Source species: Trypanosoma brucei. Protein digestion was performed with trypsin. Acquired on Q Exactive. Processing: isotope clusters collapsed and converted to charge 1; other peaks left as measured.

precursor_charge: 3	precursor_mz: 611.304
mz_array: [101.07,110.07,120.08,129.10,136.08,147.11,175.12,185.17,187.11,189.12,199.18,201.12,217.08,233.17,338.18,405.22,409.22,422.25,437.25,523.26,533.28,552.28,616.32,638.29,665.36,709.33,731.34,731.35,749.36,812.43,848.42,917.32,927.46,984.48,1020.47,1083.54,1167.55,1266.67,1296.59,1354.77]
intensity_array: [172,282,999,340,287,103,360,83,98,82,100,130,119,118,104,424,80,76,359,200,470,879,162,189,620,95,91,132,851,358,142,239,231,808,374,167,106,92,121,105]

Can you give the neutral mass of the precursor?
M = (m/z − 1.00728) × 3 = 1830.890 Da.

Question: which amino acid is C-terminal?
The residue is arginine (R).

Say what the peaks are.
120.08 = imm F; 552.28 = y4; 749.36 = b7; 984.48 = y8; 665.36 = y5; 533.28 = b5; 405.22 = b4; 1020.47 = b10; 175.12 = y1; 437.25 = y3; 812.43 = y6; 136.08 = imm Y; 110.07 = imm H; 927.46 = y7; 101.07 = imm Q; 1083.54 = y9; 616.32 = b6-18; 848.42 = b8; 731.35 = b7-18; 217.08 = int. TD; 1167.55 = b11; 338.18 = y2

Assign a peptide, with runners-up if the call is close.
{"HGPIQTDVGDFIDVYR": 0.99}